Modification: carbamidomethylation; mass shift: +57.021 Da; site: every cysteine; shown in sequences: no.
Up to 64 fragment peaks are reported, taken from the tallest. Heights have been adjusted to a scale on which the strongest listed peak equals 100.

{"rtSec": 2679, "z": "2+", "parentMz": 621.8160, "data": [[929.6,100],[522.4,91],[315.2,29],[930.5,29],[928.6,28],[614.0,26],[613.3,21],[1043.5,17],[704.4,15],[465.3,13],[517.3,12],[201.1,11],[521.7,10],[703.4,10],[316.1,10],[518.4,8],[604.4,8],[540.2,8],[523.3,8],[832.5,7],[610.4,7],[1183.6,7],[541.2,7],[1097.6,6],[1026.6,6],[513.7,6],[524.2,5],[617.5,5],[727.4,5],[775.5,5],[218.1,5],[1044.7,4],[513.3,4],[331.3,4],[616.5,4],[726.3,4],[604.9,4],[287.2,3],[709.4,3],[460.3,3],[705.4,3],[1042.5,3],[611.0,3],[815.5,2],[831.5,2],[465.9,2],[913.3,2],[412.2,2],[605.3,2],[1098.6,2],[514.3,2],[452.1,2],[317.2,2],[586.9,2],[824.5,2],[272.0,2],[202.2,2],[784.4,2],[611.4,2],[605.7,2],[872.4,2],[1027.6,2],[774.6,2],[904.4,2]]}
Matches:
  AENPGASVGEIAK, 99%
Elemental formula: C52H87N15O20
Bonds covered: 9 of 12
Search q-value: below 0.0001
Precursor neutral mass: 1241.617 Da
Explained peaks: b2 at 201.1 | y2 at 218.1 | a3 at 287.2 | b3 at 315.2 | y3 at 331.3 | b4 at 412.2 | b5-NH3 at 452.1 | y4 at 460.3 | y10(2+) at 465.3 | y5 at 517.3 | y11(2+) at 521.7 | b6 at 540.2 | b7-NH3 at 610.4 | y6 at 616.5 | y7 at 703.4 | b8-NH3 at 709.4 | b8 at 726.3 | y9 at 831.5 | y10 at 928.6 | y11 at 1042.5

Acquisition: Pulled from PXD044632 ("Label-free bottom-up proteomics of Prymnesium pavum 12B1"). The sample material stems from Prymnesium parvum. enzyme=trypsin. How were the spectra acquired? On Orbitrap Fusion, using CID. Fragments were measured at unit resolution, so match them within 0.5 m/z.